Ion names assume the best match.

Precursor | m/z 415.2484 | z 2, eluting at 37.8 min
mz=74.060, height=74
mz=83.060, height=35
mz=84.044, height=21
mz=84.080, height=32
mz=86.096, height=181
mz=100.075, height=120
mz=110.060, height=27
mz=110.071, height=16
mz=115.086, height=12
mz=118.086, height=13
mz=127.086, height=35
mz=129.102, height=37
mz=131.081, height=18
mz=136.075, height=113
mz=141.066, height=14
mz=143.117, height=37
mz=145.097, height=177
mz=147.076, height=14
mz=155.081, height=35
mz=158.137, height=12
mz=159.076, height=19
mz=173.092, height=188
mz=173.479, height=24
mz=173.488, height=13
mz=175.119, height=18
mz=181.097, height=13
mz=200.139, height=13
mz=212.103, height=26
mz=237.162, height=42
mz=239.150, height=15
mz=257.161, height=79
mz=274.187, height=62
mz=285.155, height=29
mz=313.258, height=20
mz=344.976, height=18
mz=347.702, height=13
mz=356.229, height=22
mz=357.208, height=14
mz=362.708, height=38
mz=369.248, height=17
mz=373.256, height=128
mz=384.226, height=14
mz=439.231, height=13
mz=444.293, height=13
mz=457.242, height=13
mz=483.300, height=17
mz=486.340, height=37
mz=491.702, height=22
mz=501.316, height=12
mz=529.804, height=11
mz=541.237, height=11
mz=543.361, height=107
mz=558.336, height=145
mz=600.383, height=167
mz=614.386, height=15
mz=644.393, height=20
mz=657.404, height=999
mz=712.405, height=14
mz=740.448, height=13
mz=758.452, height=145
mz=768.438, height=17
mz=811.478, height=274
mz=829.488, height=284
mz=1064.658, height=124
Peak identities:
118.086 → y1
274.187 → y2
373.256 → y3
486.340 → y4
543.361 → y5
600.383 → y6
657.404 → y7
758.452 → y8
173.092 → b2
457.242 → b6
712.405 → b8
100.075 → y1-H2O
257.161 → y2-NH3
356.229 → y3-NH3
740.448 → y8-H2O
155.081 → b2-H2O
212.103 → b3-H2O
439.231 → b6-H2O
347.702 → b8-H2O++
145.097 → a2
829.488 → parent
131.081 → internal TG-CO
141.066 → internal TG-H2O
159.076 → internal TG
285.155 → internal GGGI
74.060 → imm T
86.096 → imm L/I
First choice: ATGGGIVRV [high]
Formula: C35H64N12O11
Monoisotopic mass: 828.4818 Da
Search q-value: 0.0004
Protein: Methyltransferase-like protein 22 (METTL22, Q9BUU2)
Residues: 255-263
Organism: Homo sapiens
Measured neutral mass: 828.482 Da

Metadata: Taxonomy: Homo sapiens. Data were acquired on peptides that had not been treated with a protease. The measurements were made on Orbitrap Fusion.